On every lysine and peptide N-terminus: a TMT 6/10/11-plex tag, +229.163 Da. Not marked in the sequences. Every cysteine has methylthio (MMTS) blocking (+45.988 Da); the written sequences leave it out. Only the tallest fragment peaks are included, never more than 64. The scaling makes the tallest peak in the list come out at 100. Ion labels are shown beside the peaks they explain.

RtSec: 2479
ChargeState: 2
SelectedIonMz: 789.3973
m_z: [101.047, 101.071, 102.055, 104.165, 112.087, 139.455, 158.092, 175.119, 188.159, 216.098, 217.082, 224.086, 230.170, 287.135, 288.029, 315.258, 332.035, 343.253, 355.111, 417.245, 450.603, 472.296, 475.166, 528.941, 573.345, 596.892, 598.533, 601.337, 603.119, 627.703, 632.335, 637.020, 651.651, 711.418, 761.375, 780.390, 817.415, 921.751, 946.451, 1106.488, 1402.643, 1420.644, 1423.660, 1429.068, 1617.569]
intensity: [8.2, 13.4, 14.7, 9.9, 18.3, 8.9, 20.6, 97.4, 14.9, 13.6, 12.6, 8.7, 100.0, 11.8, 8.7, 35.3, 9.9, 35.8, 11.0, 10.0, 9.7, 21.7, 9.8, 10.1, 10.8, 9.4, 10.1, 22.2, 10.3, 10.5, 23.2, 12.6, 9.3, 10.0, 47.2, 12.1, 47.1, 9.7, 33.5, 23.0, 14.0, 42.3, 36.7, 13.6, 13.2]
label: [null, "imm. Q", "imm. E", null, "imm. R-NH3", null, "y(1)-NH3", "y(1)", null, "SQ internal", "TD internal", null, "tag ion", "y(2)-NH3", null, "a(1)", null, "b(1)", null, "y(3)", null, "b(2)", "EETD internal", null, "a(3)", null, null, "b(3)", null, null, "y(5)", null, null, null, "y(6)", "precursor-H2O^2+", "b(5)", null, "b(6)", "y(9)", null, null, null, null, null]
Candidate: LEETDESQLER
Reliability: confident
Modifications: only the fixed ones
Calculated mass: 1576.7783 Da
Error: +1.1 ppm
Bond coverage: 7 of 10
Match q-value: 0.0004
Neutral mass: 1576.780 Da
Stretches of unproven order: T4-D5, S7-Q8, L9-E10

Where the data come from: Material from Oryctolagus cuniculus was analysed. Experimental condition: strain: New Zealand White; material: left ventricular myocardium; tmt channels: daunorubicin-treated and saline control, 3 animals each. The proteins were cleaved with trypsin. For these measurements the instrument was Q Exactive and fragmentation was done by HCD.